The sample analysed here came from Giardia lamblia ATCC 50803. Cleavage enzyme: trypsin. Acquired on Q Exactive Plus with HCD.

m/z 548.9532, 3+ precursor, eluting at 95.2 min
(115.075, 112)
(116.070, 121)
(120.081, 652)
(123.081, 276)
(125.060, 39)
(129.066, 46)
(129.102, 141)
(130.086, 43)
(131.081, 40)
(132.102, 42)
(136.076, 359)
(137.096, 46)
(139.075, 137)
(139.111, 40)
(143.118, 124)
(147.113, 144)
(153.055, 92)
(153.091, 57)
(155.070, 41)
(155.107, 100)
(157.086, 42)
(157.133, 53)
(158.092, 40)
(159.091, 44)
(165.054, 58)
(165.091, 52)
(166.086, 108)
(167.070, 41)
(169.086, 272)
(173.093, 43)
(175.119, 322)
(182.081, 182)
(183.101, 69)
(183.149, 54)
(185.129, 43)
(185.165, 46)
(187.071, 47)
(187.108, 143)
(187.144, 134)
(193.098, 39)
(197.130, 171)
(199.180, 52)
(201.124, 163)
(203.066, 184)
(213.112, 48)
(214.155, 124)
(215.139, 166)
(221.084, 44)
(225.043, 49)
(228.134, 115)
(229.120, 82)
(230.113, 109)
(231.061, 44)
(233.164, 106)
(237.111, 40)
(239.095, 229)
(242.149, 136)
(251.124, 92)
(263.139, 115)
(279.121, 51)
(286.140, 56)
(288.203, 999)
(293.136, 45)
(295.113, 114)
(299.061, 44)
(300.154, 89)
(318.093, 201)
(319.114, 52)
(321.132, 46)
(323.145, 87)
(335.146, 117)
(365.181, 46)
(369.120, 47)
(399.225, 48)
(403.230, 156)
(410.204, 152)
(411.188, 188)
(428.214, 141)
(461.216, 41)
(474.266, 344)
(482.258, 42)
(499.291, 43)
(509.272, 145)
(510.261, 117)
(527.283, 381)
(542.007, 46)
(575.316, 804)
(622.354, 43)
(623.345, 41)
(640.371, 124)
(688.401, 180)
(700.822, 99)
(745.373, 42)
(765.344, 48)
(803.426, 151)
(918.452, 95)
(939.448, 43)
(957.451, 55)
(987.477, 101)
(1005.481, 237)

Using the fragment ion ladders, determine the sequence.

Precursor (3+) at m/z 548.9532: neutral mass 1643.838 Da.

y ions, from the C-terminus, starting at water plus a proton (19.018):
y1 175.119: +156.101 = R
y2 288.203: +113.084 = L/I
y3 403.230: +115.027 = D
y4 474.266: +71.036 = A
y5 575.316: +101.050 = T
y6 688.401: +113.085 = L/I
y7 803.426: +115.025 = D
y8 918.452: +115.026 = D
y9 1005.481: +87.029 = S
From the last y ion to the whole peptide (MH+): 639.36 = a gap (residues unknown)

b ions: N-terminus first, starting mass one proton (1.007):
b2 242.149: +241.142 = possibly L/I + Q (order not shown)
b? 428.214: +186.065 = possibly W, or A + D, or E + G (order not shown)
b? 527.283: +99.069 = V
b? 640.371: +113.088 = L/I
b? 957.451: +317.080 = a gap (residues unknown)

So far the sequence reads <241.142><186.065>VLSDDLTADLR, with masses in place of the unread parts. Read L as L or I.

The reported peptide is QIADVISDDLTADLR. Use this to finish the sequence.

QI accounts for the 241.142 gap (calc. 241.143).
AD accounts for the 186.065 gap (calc. 186.064).
Calculated mass 1643.837 Da; observed 1643.838 Da.

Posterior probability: 0.99
Assignments: 157.13: internal-IA-CO, 158.09: y1-NH3, 173.09: internal-TA, 175.12: y1, 185.13: internal-IA, 187.07: internal-AD, 187.14: internal-LT-CO, 197.13: internal-LT-H2O, 201.12: internal-IS, 203.07: internal-SD, 214.16: a2, 215.14: internal-LT, 229.12: internal-DL, 231.06: internal-DD, 242.15: b2, 286.14: internal-ADV, 288.20: y2, 300.15: internal-IAD, 318.09: internal-SDD, 399.23: internal-IADV, 403.23: y3, 410.20: b4-H2O, 411.19: b4-NH3, 428.21: b4, 474.27: y4, 499.29: a5, 509.27: b5-H2O, 510.26: b5-NH3, 527.28: b5, 575.32: y5, 622.35: b6-H2O, 623.35: b6-NH3, 640.37: b6, 688.40: y6, 803.43: y7, 918.45: y8, 939.45: b9-H2O, 957.45: b9, 987.48: y9-H2O, 1005.48: y9